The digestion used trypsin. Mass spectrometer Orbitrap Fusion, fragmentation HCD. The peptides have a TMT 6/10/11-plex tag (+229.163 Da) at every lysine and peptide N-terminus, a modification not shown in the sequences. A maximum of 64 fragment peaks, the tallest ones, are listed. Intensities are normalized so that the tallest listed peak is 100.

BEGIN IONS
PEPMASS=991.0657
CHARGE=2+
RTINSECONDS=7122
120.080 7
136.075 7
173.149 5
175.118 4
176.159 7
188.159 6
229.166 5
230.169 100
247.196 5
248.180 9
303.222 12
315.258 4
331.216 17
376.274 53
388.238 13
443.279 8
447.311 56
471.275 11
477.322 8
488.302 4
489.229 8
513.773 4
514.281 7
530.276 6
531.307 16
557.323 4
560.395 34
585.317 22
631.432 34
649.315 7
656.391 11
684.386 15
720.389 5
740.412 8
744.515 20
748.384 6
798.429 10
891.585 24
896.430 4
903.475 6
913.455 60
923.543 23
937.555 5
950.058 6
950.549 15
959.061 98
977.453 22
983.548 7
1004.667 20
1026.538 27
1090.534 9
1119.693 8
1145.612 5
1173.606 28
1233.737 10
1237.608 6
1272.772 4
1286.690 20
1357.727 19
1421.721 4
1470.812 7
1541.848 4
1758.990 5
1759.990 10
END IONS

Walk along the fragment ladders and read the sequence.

The 2+ precursor at m/z 991.0657 corresponds to a neutral mass of 1980.117 Da.

y ions read from the C-terminal end; the starting point is water plus a proton (19.018):
y1 376.274: +357.256 = K(+229.16)
y2 447.311: +71.037 = A
y3 560.395: +113.084 = L/I
y4 631.432: +71.037 = A
y5 744.515: +113.083 = L/I
y6 891.585: +147.070 = F
y7 1004.667: +113.082 = L/I
y8 1119.693: +115.026 = D
y9 1233.737: +114.044 = N
The last y ion falls 747.39 short of MH+, which corresponds to a gap, not read here

The b-ion series, read from the N-terminus, with a start of 1.007 (one proton):
b1 331.216: +330.209 = T with the terminal +229.16
b2 388.238: +57.022 = G
b4 649.315: +261.077 = a gap that may be M(+15.99) + N (this step gives no order)
b5 748.384: +99.069 = V
b7 977.453: +229.069 = a gap that may be D + N (this step gives no order)
b8 1090.534: +113.081 = L/I
b9 1237.608: +147.074 = F
b11 1421.721: +184.113 = a gap that may be A + L/I (this step gives no order)
How far from the last b ion to MH+ minus water? 541.39 = a gap, not read here

So far the sequence reads TG(261.077 Da)VNDLFLALAK, with masses in place of the unread parts. Mass does not tell L from I, so L stands for either.

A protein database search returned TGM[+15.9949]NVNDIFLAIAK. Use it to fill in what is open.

261.077 Da is M[+15.9949]N, whose residues add up to 261.078.
Total: 1980.112 Da calculated, 1980.117 Da from the precursor.

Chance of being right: 0.99
Interpreted peaks:
- 376.274: y(1)
- 447.311: y(2)
- 560.395: y(3)
- 631.432: y(4)
- 744.515: y(5)
- 891.585: y(6)
- 1004.667: y(7)
- 1119.693: y(8)
- 1233.737: y(9)
- 331.216: b(1)
- 388.238: b(2)
- 649.315: b(4)
- 748.384: b(5)
- 977.453: b(7)
- 1090.534: b(8)
- 1237.608: b(9)
- 1421.721: b(11)
- 471.275: b(3)-CH4SO
- 585.317: b(4)-CH4SO
- 684.386: b(5)-CH4SO
- 798.429: b(6)-CH4SO
- 913.455: b(7)-CH4SO
- 1026.538: b(8)-CH4SO
- 1173.606: b(9)-CH4SO
- 1286.690: b(10)-CH4SO
- 1357.727: b(11)-CH4SO
- 1470.812: b(12)-CH4SO
- 1541.848: b(13)-CH4SO
- 303.222: a(1)
- 720.389: a(5)
- 959.061: prec-CH4SO++
- 120.080: immonium F
- 230.169: intact tag